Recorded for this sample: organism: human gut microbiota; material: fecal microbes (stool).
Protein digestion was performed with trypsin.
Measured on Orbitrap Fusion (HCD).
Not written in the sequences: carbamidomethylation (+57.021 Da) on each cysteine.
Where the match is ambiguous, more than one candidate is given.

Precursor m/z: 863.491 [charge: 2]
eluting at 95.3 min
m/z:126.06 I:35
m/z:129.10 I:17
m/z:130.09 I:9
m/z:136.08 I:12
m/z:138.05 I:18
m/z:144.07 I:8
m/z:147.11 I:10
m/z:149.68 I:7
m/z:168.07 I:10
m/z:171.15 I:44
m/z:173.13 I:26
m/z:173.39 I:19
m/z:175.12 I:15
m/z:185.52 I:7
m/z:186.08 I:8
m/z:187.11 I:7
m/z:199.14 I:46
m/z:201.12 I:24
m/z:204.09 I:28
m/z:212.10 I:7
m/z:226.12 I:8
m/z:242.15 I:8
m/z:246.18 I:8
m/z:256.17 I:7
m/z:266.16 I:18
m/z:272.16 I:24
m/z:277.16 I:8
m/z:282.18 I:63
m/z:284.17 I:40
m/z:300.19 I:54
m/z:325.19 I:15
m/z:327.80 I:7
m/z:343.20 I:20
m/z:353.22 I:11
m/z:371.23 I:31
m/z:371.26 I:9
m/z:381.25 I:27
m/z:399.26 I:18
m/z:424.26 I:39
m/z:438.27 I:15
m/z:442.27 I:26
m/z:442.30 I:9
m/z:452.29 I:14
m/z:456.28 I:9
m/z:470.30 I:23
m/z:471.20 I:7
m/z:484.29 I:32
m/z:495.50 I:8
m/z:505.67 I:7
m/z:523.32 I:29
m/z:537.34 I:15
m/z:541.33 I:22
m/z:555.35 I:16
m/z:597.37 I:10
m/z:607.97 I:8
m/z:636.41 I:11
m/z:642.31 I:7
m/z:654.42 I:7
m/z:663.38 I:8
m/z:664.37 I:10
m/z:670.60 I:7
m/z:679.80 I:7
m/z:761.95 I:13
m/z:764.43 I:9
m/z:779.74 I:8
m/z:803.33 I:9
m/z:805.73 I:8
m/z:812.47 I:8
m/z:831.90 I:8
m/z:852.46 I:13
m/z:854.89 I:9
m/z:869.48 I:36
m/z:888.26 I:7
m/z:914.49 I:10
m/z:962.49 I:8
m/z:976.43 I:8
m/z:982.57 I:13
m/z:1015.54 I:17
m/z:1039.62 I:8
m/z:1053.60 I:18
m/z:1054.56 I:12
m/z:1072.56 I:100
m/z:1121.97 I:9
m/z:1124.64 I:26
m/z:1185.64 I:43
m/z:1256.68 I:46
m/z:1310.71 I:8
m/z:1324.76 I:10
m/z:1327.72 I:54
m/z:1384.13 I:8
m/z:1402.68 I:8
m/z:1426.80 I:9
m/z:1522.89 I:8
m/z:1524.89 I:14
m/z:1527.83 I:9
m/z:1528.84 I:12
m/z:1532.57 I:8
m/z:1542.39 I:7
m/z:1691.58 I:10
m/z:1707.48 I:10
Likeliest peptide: VVTVAALGTN(hexnac)ISIHK 90%
Modified residues: an N-acetylhexosamine on N10 | Calculated mass: 1724.9673 Da | Explained intensity: 58% | Backbone bonds with an ion: 12 of 14 | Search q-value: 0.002 | Precursor neutral mass: 1724.967 Da | Residues whose order the peaks leave open: S12-I13
Annotated peaks:
- 147.11: y1+
- 284.17: y2+
- 484.29: y4+
- 597.37: y5+
- 914.49: y6+
- 1015.54: y7+
- 1072.56: y8+
- 1185.64: y9+
- 1256.68: y10+
- 1327.72: y11+
- 664.37: y11++
- 1426.80: y12+
- 1527.83: y13+
- 764.43: y13++
- 199.14: b2+
- 300.19: b3+
- 399.26: b4+
- 470.30: b5+
- 541.33: b6+
- 654.42: b7+
- 129.10: y1-H2O+
- 130.09: y1-NH3+
- 266.16: y2-H2O+
- 1054.56: y8-H2O+
- 282.18: b3-H2O+
- 381.25: b4-H2O+
- 452.29: b5-H2O+
- 523.32: b6-H2O+
- 636.41: b7-H2O+
- 171.15: a2+
- 371.26: a4+
- 442.30: a5+
- 173.13: int(VT-CO)
- 201.12: int(VT)
- 242.15: int(VAA)
- 256.17: int(AAL)
- 272.16: int(TVA)
- 343.20: int(TVAA)
- 371.23: int(VTVA)
- 1528.84: y13+ 13C